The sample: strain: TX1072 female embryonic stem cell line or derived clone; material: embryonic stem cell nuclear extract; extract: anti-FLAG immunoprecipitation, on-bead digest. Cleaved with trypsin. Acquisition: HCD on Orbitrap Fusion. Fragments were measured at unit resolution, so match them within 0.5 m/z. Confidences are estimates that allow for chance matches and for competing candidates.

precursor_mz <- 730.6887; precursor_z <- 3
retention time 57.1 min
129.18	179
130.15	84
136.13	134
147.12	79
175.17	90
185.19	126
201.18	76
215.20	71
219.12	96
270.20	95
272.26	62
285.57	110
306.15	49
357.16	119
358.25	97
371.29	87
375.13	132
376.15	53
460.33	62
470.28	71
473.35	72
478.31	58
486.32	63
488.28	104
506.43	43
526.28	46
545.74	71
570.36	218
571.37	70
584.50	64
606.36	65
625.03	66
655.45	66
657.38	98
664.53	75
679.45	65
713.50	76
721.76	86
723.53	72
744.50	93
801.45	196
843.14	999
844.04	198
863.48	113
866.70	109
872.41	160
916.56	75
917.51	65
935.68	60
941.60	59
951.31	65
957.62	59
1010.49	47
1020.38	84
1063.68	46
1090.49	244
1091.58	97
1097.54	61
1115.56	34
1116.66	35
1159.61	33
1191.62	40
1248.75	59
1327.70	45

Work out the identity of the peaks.
136.13 Imm-Y, 175.17 y1, 201.18 b2-H2O, 215.20 y2-NH3, 219.12 b2, 306.15 b3, 375.13 b4-H2O, 473.35 y5, 478.31 a5, 488.28 b5-H2O, 570.36 y6, 655.45 y15-H2O²⁺, 657.38 y7, 664.53 y15²⁺, 744.50 y8, 801.45 y9, 843.14 y18²⁺, 863.48 b8, 872.41 y10, 1159.61 y13, 1327.70 y15

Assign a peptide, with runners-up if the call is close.
1) SMSSIPPYPASSLAGSSPPGSGR [confident, 99%]